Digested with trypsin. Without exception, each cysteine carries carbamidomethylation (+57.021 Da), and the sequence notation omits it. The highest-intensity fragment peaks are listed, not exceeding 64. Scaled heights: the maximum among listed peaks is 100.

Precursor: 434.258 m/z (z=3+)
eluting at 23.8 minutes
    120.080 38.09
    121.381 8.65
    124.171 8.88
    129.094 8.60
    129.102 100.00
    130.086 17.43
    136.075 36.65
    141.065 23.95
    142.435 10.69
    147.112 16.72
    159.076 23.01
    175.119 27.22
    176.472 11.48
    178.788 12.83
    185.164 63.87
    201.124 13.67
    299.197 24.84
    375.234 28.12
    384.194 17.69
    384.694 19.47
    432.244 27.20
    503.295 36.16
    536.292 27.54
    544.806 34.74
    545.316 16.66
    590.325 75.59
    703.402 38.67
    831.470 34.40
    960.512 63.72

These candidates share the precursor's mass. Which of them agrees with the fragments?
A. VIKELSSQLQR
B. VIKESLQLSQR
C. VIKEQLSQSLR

Answer: C (VIKEQLSQSLR).

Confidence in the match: 99%
Interpreted peaks: 175.119 y1, 185.164 a2, 201.124 internal LS, 375.234 y3, 503.295 y4, 536.292 y9-NH3^2+, 544.806 y9^2+, 590.325 y5, 831.470 y7, 960.512 y8